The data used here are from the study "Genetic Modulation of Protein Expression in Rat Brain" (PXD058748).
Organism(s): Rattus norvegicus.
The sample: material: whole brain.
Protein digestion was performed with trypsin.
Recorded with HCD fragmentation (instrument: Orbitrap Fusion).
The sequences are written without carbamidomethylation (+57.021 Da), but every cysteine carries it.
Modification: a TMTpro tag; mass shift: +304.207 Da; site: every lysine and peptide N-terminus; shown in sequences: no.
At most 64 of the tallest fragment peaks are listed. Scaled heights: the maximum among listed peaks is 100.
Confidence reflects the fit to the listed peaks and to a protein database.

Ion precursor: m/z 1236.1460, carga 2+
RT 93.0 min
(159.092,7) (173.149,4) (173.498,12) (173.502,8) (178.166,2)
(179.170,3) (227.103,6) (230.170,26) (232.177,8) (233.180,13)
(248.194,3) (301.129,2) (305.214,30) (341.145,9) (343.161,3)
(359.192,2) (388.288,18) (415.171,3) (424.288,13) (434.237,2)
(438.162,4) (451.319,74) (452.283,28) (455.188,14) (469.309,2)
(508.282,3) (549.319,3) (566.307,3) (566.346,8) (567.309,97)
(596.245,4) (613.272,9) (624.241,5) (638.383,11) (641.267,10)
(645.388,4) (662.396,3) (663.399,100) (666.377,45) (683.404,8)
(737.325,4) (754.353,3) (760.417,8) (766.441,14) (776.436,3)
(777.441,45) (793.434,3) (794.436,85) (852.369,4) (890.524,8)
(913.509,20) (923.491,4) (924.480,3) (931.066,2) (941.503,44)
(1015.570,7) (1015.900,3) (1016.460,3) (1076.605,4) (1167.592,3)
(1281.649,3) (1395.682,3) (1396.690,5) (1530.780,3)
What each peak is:
451.319	y1
566.346	y2
663.399	y3
777.441	y4
890.524	y5
1076.605	y6
1530.780	y10
452.283	b1
567.309	b2
666.377	b3
794.436	b4
941.503	b5
1167.592	b7
1281.649	b8
1395.682	b9
549.319	y2-NH3
645.388	y3-H2O
760.417	y4-NH3
923.491	b5-H2O
924.480	b5-NH3
424.288	a1
638.383	a3
766.441	a4
913.509	a5
227.103	int. PE
301.129	int. NW
341.145	int. PEN
343.161	int. DVQ
415.171	int. NNW
455.188	int. PENN
641.267	int. PENNW
754.353	int. PENNWI
159.092	imm(W)
305.214	whole tag
1396.690	b9 iso1
Best candidate: FDVQFPENNWINPDK
Certainty: 99%
Other contenders: none found
Mods: only the fixed ones
Precursor mass error: -0.1 ppm
Backbone bonds with an ion: 13 of 14
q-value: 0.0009
Observed mass: 2470.277 Da
Order not fixed by the main ion series: P6-E7